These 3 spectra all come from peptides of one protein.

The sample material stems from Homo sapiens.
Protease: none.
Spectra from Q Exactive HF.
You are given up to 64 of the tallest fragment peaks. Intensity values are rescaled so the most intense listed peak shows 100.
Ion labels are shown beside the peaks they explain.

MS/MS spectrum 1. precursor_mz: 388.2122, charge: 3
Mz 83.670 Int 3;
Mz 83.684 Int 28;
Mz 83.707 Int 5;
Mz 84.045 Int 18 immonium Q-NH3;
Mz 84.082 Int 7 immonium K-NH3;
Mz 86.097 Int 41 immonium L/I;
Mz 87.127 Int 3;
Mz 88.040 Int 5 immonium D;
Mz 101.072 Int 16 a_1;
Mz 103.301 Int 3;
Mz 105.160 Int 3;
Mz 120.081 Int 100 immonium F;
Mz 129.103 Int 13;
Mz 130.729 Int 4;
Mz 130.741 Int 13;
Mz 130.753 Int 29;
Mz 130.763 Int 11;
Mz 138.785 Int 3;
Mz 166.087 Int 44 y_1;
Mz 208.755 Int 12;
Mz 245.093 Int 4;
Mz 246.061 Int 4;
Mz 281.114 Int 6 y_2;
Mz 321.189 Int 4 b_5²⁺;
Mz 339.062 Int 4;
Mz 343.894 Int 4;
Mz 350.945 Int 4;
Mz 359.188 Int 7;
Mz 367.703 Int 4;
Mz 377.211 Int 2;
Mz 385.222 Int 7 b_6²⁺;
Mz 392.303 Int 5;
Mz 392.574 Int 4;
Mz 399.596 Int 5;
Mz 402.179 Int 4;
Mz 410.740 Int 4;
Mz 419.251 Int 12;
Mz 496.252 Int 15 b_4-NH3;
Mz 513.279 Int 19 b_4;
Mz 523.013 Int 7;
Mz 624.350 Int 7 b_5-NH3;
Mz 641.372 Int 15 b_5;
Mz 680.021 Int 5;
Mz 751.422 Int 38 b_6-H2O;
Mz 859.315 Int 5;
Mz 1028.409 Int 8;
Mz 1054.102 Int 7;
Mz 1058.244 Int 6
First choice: QRIDKQIDF, almost certain

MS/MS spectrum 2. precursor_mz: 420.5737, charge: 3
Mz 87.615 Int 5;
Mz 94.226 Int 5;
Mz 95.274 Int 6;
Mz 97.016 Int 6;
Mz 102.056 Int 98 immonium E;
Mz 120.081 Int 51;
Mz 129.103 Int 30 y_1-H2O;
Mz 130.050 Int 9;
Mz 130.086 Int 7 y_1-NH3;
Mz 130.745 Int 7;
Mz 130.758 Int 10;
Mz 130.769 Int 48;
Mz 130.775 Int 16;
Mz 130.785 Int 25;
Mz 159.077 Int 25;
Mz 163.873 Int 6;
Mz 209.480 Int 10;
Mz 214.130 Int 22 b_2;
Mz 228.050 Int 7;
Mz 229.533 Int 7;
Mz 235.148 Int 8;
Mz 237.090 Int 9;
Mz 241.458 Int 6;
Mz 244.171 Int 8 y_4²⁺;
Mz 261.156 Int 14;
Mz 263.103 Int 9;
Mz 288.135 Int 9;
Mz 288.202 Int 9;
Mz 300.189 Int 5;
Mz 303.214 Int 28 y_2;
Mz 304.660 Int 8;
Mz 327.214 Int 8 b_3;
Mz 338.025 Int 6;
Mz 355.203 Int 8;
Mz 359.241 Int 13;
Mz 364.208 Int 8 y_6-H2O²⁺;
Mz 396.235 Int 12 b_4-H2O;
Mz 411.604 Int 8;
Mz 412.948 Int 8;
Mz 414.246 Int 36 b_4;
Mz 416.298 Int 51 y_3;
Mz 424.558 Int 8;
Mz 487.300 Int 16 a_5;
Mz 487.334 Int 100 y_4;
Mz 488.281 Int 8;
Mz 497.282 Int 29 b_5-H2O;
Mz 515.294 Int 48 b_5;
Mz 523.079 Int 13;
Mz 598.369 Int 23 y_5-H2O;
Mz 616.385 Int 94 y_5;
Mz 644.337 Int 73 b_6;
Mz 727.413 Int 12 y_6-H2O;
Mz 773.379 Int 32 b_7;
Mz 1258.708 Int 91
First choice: GRISTEEAIRK, almost certain

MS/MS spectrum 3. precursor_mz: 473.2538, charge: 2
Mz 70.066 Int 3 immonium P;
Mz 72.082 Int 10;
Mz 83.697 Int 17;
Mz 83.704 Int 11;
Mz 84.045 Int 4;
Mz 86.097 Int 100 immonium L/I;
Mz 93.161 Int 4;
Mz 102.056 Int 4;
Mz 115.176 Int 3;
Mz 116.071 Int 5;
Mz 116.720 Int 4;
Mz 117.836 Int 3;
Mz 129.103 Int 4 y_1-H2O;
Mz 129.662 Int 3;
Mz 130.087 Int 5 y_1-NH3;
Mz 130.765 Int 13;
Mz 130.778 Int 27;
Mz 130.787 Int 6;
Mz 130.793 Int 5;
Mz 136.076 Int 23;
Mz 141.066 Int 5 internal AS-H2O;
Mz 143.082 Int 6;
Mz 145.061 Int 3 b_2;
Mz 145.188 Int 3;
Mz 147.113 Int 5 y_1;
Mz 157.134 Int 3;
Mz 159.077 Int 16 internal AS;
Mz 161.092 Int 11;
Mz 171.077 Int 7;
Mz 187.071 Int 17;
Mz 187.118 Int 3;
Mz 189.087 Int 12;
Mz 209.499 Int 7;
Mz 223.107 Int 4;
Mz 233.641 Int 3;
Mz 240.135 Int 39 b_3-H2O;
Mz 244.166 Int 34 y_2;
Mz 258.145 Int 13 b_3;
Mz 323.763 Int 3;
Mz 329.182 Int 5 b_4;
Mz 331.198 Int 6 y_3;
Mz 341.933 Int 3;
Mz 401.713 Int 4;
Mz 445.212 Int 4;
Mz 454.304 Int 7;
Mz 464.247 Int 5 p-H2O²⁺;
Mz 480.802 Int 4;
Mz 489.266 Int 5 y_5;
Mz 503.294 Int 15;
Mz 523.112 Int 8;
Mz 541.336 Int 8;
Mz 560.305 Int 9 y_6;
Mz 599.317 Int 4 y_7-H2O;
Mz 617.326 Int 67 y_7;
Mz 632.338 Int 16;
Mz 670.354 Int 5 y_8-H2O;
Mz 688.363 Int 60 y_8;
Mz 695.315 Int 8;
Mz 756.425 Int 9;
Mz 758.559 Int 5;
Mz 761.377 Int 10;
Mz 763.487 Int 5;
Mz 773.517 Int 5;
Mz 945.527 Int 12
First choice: GSIAGASASPK, almost certain

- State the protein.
  Desmoplakin (DSP, P15924).